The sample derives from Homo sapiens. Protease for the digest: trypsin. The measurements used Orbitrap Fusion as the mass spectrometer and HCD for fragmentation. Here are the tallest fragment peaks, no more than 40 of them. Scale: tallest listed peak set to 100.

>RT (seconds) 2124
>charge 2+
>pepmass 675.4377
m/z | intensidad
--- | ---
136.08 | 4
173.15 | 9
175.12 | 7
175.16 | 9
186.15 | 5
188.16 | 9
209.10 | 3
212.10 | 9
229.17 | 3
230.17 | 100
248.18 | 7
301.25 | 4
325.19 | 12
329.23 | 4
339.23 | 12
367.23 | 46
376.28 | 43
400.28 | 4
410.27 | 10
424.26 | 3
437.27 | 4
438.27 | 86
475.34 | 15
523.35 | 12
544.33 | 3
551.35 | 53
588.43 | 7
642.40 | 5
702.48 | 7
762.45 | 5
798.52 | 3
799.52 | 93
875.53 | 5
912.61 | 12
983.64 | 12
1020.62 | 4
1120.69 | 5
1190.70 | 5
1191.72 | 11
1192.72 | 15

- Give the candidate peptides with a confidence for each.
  {"[TMT6plex]-HAIPNLVK[TMT6plex]": "99%"}

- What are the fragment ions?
  212.10 = int. PN; 230.17 = intact tag; 325.19 = int. IPN; 339.23 = a1+; 367.23 = b1+; 376.28 = y1+; 410.27 = a2+; 424.26 = int. PNLV; 438.27 = b2+; 475.34 = y2+; 523.35 = a3+; 551.35 = b3+; 588.43 = y3+; 762.45 = b5+; 799.52 = y5+; 875.53 = b6+; 912.61 = y6+; 983.64 = y7+

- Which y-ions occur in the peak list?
  y1, y2, y3, y5, y6 and y7.

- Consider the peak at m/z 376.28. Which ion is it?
  That's y1+ at m/z 376.28, in other words the last residue (K), charge 1+.

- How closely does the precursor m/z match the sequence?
  Since the calculated m/z is 675.4371, the error works out to +0.9 ppm.